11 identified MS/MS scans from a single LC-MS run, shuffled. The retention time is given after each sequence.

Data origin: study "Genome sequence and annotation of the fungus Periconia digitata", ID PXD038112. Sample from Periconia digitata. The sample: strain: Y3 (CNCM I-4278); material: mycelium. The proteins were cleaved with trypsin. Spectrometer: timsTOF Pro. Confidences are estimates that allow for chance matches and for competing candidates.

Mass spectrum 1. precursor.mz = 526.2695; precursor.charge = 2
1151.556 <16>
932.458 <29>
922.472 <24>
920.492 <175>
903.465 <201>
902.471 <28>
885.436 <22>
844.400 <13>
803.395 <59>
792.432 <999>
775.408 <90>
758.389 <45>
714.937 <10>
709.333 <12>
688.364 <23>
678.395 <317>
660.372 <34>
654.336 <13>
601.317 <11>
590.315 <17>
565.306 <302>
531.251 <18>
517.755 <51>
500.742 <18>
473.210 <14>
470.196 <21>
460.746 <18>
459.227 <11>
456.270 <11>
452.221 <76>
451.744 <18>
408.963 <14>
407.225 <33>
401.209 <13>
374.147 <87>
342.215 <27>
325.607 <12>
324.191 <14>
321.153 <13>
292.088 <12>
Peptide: MQNLINYR
Est. probability: 0.99
Peak identities:
y2-NH3: 321.153
b3: 374.147
y3: 452.221
y7++: 460.746
b4-NH3: 470.196
precursor-NH3++: 517.755
y4: 565.306
y5: 678.395
y6-NH3: 775.408
y6: 792.432
y7-NH3: 903.465
y7: 920.492
Retention time: 20.5 min

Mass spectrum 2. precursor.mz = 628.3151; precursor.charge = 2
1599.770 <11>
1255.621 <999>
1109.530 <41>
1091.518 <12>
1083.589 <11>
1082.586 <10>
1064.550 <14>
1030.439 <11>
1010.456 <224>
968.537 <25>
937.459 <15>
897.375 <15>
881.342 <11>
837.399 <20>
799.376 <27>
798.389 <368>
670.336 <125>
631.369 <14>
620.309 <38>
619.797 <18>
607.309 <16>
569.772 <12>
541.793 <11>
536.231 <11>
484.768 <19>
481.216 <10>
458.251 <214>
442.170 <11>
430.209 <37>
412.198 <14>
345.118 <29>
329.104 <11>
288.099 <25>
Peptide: [Acetyl]-MNGIKPDPDVK
Est. probability: 0.99
Peak identities:
b2: 288.099
b3: 345.118
y9++: 484.768
y10++: 541.793
precursor-NH3++: 619.797
y6: 670.336
b7: 798.389
y9: 968.537
b9: 1010.456
y10: 1082.586
y10 isotope: 1083.589
b10-H2O: 1091.518
b10: 1109.530
precursor: 1255.621
Retention time: 21.5 min

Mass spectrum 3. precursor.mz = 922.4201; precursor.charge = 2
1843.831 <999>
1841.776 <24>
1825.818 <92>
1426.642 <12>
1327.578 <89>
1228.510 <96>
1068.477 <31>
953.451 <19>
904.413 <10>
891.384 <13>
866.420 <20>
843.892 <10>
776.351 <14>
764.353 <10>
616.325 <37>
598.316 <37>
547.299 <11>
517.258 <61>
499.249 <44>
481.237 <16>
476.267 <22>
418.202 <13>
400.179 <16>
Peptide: ASGTTVVC[Carbamidomethyl]DSGDFATIDK
Est. probability: 0.99
Peak identities:
b5-H2O: 400.179
y4: 476.267
b6-H2O: 499.249
b6: 517.258
y5: 547.299
b7-H2O: 598.316
b7: 616.325
y14++: 764.353
b8: 776.351
y8: 866.420
b9: 891.384
y9: 953.451
y10: 1068.477
y11: 1228.510
y12: 1327.578
y13: 1426.642
precursor: 1843.831
Retention time: 26.1 min

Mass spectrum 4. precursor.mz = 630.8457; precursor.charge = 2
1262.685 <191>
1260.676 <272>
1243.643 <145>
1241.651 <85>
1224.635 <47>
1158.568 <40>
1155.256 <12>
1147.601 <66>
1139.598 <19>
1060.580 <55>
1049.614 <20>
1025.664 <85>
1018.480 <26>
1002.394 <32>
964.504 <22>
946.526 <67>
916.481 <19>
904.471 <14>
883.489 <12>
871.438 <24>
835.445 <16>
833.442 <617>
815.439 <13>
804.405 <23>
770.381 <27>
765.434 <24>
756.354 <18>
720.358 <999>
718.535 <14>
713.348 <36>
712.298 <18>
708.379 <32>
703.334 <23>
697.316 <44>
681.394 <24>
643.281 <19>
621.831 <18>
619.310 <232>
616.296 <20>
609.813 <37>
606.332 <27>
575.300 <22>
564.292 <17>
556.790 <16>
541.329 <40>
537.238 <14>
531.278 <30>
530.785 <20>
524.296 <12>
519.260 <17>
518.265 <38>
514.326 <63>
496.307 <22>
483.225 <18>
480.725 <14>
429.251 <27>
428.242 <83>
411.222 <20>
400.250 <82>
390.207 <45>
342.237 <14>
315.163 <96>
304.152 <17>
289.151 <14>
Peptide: LSNLITTQTNR
Est. probability: 0.99
Peak identities:
b3: 315.163
y3: 390.207
a4: 400.250
b4-NH3: 411.222
b4: 428.242
y4: 518.265
b5-NH3: 524.296
y9++: 530.785
b5: 541.329
y5: 619.310
precursor-H2O++: 621.831
y6-NH3: 703.334
y6: 720.358
y7-H2O: 815.439
y7: 833.442
y8: 946.526
y9: 1060.580
y10: 1147.601
precursor: 1260.676
Retention time: 17.7 min

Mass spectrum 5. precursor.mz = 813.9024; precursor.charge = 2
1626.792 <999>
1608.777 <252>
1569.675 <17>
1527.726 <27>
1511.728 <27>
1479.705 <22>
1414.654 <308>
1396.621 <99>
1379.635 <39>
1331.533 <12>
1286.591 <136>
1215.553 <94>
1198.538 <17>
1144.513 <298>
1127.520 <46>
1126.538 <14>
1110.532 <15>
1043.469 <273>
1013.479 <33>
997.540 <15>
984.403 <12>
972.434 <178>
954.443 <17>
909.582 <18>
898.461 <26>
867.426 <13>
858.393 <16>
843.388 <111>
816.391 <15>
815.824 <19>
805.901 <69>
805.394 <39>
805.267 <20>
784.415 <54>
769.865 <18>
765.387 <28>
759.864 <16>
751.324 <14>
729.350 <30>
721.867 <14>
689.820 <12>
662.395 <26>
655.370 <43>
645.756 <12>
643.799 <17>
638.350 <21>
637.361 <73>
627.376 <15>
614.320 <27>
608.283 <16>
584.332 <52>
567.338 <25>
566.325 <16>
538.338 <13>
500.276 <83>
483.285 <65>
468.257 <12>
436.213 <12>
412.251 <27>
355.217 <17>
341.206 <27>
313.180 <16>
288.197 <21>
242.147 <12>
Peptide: VLQAATAENDNPDIR
Est. probability: 0.99
Peak identities:
internal-LQ: 242.147
y2: 288.197
b4: 412.251
b5: 483.285
y4: 500.276
b6-H2O: 566.325
b6: 584.332
y11++: 608.283
y5: 614.320
a7: 627.376
b7-H2O: 637.361
b7-NH3: 638.350
y12++: 643.799
b7: 655.370
y6: 729.350
b8: 784.415
precursor-NH3++: 805.394
precursor-NH3++ isotope: 805.901
y7: 843.388
b9: 898.461
y8: 972.434
b10: 1013.479
y9: 1043.469
b11: 1127.520
y10: 1144.513
y11-NH3: 1198.538
y11: 1215.553
y12: 1286.591
y13-H2O: 1396.621
y13: 1414.654
y14: 1527.726
precursor: 1626.792
Retention time: 17.0 min

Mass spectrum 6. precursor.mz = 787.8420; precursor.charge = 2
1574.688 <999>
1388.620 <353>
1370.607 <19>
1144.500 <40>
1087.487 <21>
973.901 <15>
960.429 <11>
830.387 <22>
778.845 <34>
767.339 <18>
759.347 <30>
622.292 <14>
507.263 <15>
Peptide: GEPFGQEAHDFANR
Est. probability: 0.99
Peak identities:
y4: 507.263
y5: 622.292
y6: 759.347
precursor-H2O++: 778.845
y7: 830.387
y9: 1087.487
y10: 1144.500
y12-H2O: 1370.607
y12: 1388.620
precursor: 1574.688
Retention time: 18.3 min

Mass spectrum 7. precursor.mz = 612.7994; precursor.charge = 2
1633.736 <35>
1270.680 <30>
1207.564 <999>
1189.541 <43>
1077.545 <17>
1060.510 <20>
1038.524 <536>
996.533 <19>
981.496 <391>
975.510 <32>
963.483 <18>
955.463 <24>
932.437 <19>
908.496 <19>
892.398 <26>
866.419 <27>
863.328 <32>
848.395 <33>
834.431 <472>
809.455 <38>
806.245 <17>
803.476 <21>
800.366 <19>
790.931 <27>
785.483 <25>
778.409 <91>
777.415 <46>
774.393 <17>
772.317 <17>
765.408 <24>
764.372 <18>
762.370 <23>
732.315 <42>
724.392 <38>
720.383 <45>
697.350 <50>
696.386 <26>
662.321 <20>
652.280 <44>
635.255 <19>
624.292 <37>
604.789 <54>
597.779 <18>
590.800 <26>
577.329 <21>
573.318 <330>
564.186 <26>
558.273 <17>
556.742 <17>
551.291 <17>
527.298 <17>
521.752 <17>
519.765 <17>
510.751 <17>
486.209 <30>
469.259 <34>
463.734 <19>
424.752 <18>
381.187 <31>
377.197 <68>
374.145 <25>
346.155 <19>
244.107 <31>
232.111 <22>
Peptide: WGFGGFPVTEK
Est. probability: 0.99
Peak identities:
b2: 244.107
y3: 377.197
y10-H2O++: 510.751
y10++: 519.765
y5: 573.318
a6: 624.292
b6: 652.280
y6: 720.383
y7: 777.415
y8: 834.431
b8: 848.395
y9-H2O: 963.483
y9: 981.496
y10: 1038.524
Retention time: 33.4 min

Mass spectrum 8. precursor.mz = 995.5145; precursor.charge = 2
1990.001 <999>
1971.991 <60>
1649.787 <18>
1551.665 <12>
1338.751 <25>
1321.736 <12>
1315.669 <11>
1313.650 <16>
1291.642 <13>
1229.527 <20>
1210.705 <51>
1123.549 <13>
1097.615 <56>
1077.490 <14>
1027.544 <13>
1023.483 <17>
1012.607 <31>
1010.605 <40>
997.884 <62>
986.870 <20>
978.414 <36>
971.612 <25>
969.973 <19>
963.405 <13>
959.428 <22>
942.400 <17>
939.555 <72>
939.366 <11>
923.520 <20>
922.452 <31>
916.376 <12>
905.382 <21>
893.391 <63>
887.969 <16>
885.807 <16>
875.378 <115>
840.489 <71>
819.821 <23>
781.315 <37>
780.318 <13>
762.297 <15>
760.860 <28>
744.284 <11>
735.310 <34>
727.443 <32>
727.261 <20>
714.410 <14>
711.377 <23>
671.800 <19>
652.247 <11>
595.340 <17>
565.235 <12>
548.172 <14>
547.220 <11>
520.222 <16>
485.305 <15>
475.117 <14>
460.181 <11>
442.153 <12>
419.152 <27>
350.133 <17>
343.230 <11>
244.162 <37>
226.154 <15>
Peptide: NTSDFSQLSAVNLQAAVPK
Est. probability: 0.99
Peak identities:
y2-H2O: 226.154
y2: 244.162
y3: 343.230
internal-SDF: 350.133
y5: 485.305
b5-H2O: 547.220
b5: 565.235
b6: 652.247
b7-H2O: 762.297
b7: 780.318
y8: 840.489
b8-H2O: 875.378
y17++: 887.969
b8: 893.391
y9: 939.555
b9-NH3: 963.405
y10: 1010.605
y11: 1097.615
y12: 1210.705
y13-NH3: 1321.736
y13: 1338.751
precursor: 1990.001
Retention time: 34.1 min

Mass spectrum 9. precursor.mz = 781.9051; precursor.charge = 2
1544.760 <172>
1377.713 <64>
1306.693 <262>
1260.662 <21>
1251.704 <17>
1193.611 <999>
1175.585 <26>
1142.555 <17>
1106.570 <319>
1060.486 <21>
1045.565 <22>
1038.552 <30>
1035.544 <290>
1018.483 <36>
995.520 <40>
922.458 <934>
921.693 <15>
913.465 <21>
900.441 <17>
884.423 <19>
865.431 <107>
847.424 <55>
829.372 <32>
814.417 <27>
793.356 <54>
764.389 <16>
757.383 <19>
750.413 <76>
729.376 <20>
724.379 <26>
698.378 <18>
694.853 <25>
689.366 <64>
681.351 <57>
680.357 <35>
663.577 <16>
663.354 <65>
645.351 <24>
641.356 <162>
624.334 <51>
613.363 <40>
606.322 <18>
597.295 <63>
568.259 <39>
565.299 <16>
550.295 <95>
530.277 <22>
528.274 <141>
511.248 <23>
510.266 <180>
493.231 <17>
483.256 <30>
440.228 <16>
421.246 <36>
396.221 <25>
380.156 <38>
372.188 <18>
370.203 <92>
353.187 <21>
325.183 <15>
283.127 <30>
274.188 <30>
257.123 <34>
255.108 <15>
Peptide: NAAISALGDSIEFVR
Est. probability: 0.99
Peak identities:
b3: 257.123
y2: 274.188
b4-NH3: 353.187
b4: 370.203
y3: 421.246
b6-H2O: 510.266
b6-NH3: 511.248
b6: 528.274
y4: 550.295
a7: 613.363
b7-NH3: 624.334
b7: 641.356
y13-H2O++: 680.357
b8-NH3: 681.351
y13++: 689.366
b8: 698.378
y6: 750.413
y7-H2O: 847.424
y7: 865.431
b10: 900.441
y8: 922.458
b11-H2O: 995.520
y9: 1035.544
y10: 1106.570
b12: 1142.555
y11-H2O: 1175.585
y11: 1193.611
y12: 1306.693
y13: 1377.713
Retention time: 35.0 min

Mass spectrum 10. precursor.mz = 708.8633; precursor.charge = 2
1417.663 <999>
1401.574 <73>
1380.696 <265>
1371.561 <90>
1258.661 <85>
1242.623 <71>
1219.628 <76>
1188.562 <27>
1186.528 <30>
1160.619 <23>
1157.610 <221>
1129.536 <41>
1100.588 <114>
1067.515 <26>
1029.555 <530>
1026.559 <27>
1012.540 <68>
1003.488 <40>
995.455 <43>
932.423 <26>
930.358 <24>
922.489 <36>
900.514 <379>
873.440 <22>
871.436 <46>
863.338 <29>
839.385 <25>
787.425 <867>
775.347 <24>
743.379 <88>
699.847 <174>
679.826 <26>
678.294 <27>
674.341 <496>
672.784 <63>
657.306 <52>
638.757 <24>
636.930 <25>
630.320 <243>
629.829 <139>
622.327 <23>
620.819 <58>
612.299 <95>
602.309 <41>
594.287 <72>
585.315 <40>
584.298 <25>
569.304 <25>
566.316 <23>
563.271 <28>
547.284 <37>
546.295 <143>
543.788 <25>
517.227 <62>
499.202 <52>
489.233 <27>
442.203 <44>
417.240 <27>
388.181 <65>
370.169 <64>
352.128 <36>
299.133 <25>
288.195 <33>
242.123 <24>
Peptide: GTTGAEIIQEELR
Est. probability: 0.99
Peak identities:
b4-H2O: 299.133
b5-H2O: 370.169
b5: 388.181
y3: 417.240
b6: 517.227
y4: 546.295
a7: 602.309
b7-H2O: 612.299
y11-H2O++: 620.819
y11++: 629.829
b7: 630.320
y5: 674.341
b8: 743.379
y6: 787.425
b9: 871.436
y7: 900.514
y8-NH3: 1012.540
y8: 1029.555
y9: 1100.588
b11: 1129.536
y10: 1157.610
b12: 1242.623
y11: 1258.661
Retention time: 28.5 min

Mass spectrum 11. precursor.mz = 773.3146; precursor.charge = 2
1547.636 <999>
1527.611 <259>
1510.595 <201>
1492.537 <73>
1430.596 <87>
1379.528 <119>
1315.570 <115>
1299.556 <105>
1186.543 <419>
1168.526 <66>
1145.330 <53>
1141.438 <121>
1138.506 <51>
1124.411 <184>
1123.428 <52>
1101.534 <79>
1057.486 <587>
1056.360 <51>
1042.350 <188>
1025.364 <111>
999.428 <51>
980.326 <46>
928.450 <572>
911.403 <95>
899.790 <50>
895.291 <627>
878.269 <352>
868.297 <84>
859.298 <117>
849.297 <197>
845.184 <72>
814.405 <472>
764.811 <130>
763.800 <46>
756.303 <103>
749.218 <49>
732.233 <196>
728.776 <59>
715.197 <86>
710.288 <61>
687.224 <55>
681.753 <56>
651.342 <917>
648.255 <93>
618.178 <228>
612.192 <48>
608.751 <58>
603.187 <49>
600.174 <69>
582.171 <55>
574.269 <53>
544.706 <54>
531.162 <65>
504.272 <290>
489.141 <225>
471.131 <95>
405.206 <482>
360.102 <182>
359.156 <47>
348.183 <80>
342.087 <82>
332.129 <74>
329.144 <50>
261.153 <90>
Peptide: DDEEENYFVGSGGK
Est. probability: 0.99
Peak identities:
y3: 261.153
b3-H2O: 342.087
y4: 348.183
b3: 360.102
y5: 405.206
b4-H2O: 471.131
b4: 489.141
y6: 504.272
b5-H2O: 600.174
b5: 618.178
y7: 651.342
b6-NH3: 715.197
b6: 732.233
precursor-NH3++: 764.811
y8: 814.405
b7-NH3: 878.269
b7: 895.291
y9-NH3: 911.403
y9: 928.450
b8: 1042.350
y10: 1057.486
b9-H2O: 1123.428
b9-NH3: 1124.411
b9: 1141.438
y11-H2O: 1168.526
y11: 1186.543
y12: 1315.570
y13: 1430.596
Retention time: 23.1 min